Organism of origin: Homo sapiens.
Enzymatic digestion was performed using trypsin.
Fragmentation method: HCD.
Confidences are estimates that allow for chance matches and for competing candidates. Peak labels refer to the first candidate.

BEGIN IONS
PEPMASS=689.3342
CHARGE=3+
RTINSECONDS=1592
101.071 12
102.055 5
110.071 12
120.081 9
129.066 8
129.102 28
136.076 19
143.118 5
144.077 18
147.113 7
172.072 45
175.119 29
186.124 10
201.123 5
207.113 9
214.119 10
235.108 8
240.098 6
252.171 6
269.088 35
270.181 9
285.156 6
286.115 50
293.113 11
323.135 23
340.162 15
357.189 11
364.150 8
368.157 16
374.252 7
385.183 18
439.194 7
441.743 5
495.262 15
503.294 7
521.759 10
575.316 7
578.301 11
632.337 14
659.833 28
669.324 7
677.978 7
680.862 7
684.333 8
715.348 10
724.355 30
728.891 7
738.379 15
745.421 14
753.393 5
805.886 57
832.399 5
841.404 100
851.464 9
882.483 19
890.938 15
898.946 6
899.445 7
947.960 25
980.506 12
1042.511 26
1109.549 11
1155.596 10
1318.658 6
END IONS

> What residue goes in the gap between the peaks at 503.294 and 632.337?
Spacing 129.043 -> glutamate (E), residue mass 129.043.

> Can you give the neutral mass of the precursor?
Taking the proton mass 1.00728 off the m/z and then multiplying by 3 gives 2064.981 Da.

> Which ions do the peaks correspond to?
175.119 y1 +R; 374.252 y3 +AK; 503.294 y4 +E; 632.337 y5 +E; 745.421 y6 +L; 882.483 y7 +H; 441.743 y7^2; 1042.511 y8 +C[Carbamidomethyl]; 521.759 y8^2; 1155.596 y9 +L; 578.301 y9^2; 1318.658 y10 +Y; 659.833 y10^2; 724.355 y11^2 +E; 805.886 y12^2 +Y; 841.404 y13^2 +A; 890.938 y14^2 +V; 947.960 y15^2 +N; 172.072 b1 +[Carbamyl]-Q; 286.115 b2 +N; 385.183 b3 +V; 715.348 y11-18^2; 832.399 y13-18^2; 269.088 b2-17; 368.157 b3-17; 439.194 b4-17; 144.077 a1; 357.189 a3; 186.124 int(NV-28); 207.113 int(AY-28); 214.119 int(NV); 235.108 int(AY); 285.156 int(NVA); 293.113 int(YE); 364.150 int(AYE); 101.071 imm(Q); 102.055 imm(E); 110.071 imm(H); 136.076 imm(Y)

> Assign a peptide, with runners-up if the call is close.
[Carbamyl]-QNVAYEYLC[Carbamidomethyl]HLEEAKR (prob. 99%)